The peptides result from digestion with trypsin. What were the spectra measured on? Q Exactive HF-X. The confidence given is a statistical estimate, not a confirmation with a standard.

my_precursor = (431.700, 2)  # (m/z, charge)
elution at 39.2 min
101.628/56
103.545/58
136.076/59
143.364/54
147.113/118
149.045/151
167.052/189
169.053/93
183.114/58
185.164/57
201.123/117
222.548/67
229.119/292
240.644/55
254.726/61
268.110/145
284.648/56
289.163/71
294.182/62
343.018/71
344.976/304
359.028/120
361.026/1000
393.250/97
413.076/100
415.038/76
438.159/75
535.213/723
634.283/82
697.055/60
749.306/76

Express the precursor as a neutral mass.
861.385 Da, which is the difference m/z − 1.00728 multiplied by 2.

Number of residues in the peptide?
8 residues in total.

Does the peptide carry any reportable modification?
Yes. Reportable: methylthio (MMTS) blocking on C5.

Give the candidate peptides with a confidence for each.
LDVPC(+45.99)GGR - 0.99

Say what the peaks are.
289.16,y3+
438.16,y4+
535.21,y5+
268.11,y5++
634.28,y6+
749.31,y7+
229.12,b2+
201.12,a2+

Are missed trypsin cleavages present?
There are none.